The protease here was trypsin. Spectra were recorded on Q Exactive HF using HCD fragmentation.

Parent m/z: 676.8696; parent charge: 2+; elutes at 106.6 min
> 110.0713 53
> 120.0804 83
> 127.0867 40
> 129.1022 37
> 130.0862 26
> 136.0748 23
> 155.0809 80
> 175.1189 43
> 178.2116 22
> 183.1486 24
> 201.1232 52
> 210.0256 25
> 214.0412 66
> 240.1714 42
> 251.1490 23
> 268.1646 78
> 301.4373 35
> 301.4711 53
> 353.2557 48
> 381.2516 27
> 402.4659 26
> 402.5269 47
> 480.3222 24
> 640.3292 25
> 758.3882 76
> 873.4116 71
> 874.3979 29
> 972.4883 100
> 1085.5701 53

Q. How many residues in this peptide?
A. Residues: 13.

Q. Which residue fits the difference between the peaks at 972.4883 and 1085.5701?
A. Delta = 113.0818; match: leucine or isoleucine (L/I) (residue mass 113.0841).

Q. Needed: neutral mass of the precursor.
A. Taking the proton mass 1.00728 off the m/z and then multiplying by 2 gives 1351.725 Da.

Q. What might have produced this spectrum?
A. GPILVDTAGPWAR (0.99)

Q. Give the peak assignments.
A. 175.1189 is y1 | 758.3882 is y7 | 873.4116 is y8 | 972.4883 is y9 | 1085.5701 is y10 | 155.0809 is b2 | 268.1646 is b3 | 381.2516 is b4 | 480.3222 is b5 | 640.3292 is y6-NH3 | 127.0867 is a2 | 240.1714 is a3 | 353.2557 is a4